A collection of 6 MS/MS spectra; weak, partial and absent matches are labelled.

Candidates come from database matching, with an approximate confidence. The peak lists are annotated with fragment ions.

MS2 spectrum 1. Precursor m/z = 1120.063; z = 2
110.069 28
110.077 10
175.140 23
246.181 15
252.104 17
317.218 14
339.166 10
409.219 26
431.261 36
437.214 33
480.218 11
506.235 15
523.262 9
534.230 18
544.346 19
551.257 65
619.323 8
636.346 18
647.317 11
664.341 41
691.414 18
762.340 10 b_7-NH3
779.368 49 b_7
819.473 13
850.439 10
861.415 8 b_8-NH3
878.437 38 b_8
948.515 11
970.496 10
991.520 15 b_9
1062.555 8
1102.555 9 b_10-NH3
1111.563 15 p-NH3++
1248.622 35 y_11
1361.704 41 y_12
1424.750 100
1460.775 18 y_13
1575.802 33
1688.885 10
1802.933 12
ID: VKALEAEVLQLTEDLASSER with a potassium ion in place of a proton (+37.956 Da); the site is not settled
Match confidence: 0.40
Other possibilities: something else, probability 0.60

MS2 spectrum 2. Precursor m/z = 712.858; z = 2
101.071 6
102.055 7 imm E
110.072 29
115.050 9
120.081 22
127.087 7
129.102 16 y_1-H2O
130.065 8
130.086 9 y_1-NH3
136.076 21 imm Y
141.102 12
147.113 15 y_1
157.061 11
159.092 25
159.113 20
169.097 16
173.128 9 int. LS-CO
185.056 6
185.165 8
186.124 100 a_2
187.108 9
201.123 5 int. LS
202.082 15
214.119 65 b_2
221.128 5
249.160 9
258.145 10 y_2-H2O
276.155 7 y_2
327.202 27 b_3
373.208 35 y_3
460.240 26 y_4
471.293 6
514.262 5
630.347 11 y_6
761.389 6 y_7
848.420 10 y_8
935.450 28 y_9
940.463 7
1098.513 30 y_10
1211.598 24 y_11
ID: NVLYSSMGLSPEK
Match confidence: 0.99
Other possibilities: -
Bond coverage: 10 of 12
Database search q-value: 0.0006
Order taken from the database: N1-V2, G8-L9

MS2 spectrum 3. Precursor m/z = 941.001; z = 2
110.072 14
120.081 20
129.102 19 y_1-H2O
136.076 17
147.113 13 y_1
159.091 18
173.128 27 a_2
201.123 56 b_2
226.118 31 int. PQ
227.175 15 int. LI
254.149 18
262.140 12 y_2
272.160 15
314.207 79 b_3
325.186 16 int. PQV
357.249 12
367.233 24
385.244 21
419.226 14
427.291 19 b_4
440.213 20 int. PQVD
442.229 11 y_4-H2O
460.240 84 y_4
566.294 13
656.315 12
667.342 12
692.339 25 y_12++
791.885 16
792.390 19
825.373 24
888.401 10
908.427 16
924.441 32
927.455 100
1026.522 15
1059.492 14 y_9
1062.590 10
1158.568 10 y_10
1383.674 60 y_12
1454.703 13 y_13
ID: SLILAPQVDQQEVPTDK
Match confidence: 0.99
Other possibilities: -
Bond coverage: 9 of 16
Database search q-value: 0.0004
Order taken from the database: S1-L2, P6-Q7, D9-V13, P14-T15

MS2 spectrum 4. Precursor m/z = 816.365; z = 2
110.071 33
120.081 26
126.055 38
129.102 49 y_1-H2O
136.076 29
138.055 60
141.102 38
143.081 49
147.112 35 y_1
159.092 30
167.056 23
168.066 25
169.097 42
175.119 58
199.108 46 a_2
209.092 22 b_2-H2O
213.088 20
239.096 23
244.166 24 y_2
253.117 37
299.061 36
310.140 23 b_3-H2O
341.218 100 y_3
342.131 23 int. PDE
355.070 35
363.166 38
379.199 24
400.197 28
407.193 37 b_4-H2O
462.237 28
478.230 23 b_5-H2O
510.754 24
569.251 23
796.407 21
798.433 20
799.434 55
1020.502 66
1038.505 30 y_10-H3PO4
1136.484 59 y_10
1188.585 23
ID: EPTPAPDEVTSS(ph)PPK
Match confidence: 0.60
Other possibilities: EPTPAPDEVTS(ph)SPPK, probability 0.20; EPTPAPDEVT(ph)SSPPK, probability 0.05; something else, probability 0.15

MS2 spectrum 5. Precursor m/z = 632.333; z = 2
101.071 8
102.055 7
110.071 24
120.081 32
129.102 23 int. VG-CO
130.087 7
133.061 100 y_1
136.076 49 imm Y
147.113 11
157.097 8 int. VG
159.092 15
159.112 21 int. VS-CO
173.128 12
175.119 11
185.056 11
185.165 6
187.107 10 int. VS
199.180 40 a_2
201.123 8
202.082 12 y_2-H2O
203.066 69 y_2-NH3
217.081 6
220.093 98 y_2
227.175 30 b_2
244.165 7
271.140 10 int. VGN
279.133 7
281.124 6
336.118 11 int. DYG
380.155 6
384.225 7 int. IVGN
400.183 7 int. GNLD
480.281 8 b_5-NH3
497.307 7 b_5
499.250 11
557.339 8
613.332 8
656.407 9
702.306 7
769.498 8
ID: LIVGNLDYGVSN
Match confidence: 0.85
Other possibilities: something else, probability 0.15
Bond coverage: 4 of 11
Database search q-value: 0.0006
Order taken from the database: V3-N5, L6-V10

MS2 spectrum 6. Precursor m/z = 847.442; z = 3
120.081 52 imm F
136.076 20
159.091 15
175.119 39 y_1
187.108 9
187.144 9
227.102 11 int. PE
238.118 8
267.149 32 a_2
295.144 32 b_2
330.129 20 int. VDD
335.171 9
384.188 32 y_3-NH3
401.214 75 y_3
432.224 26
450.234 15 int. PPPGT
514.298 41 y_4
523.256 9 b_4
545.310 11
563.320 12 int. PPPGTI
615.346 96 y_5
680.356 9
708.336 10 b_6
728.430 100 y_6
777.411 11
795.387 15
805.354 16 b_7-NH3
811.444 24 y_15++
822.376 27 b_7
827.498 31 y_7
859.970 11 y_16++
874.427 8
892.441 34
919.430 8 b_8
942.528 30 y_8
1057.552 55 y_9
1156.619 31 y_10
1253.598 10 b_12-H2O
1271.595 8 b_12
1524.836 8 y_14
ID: FFLN(deam)GQNPPPGTIVDDVITLPER
Match confidence: 0.98
Other possibilities: -
Bond coverage: 16 of 22
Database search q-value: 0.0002
Order taken from the database: L3-N4, G5-Q6, P10-T12, P21-E22

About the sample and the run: Taxon: Drosophila melanogaster. The enzyme used for digestion was trypsin. These are HCD spectra acquired on Q Exactive.